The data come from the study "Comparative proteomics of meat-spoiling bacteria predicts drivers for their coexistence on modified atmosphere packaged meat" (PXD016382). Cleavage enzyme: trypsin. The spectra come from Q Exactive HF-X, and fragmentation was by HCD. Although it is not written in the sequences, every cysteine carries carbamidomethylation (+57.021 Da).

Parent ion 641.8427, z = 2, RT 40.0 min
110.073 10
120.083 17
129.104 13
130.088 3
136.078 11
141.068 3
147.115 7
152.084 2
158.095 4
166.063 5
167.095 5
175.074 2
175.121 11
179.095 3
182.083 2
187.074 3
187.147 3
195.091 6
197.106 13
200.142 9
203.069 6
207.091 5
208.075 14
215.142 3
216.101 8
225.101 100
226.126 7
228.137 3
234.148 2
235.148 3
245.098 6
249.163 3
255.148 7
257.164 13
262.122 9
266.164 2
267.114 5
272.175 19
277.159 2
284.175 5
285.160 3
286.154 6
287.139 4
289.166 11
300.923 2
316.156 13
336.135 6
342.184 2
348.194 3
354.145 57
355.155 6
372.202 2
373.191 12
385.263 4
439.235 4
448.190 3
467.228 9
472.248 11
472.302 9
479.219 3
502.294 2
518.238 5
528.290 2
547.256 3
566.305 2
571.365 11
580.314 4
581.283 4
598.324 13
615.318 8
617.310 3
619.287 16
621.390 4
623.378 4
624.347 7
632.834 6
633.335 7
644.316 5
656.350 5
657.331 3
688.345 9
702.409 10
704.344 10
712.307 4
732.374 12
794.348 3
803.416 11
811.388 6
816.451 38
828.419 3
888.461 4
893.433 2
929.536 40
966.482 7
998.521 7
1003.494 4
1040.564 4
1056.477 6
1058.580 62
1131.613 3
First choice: SHEINMVSIPR, 99%
PTMs: none | Elemental formula: C54H91N17O17S | Order not fixed by the main ion series: none
Peak labels: 110.07 = imm. H; 158.10 = y1-NH3; 175.12 = y1; 197.11 = a2; 200.14 = int IN-CO; 207.09 = b2-H2O; 225.10 = b2; 228.14 = int IN; 255.15 = y2-NH3; 267.11 = int HE; 272.18 = y2; 336.14 = b3-H2O; 354.15 = b3; 385.26 = y3; 439.24 = a4; 467.23 = b4; 571.37 = y5; 598.32 = y10(2+); 632.83 = p-H2O(2+); 633.34 = p-H2O(2+) 13C; 702.41 = y6; 811.39 = b7; 816.45 = y7; 929.54 = y8; 1040.56 = y9-H2O; 1058.58 = y9
Probable second peptide in the scan: ADFNVPM[+15.9949]KDGVITNDNR (3+, m/z 641.31): 187.07 = b2; 289.17 = y2; 448.19 = b4; 518.24 = y4; 547.26 = b5; 619.29 = y5; 644.32 = b6; 732.37 = y6; 888.46 = y8; 1003.49 = y9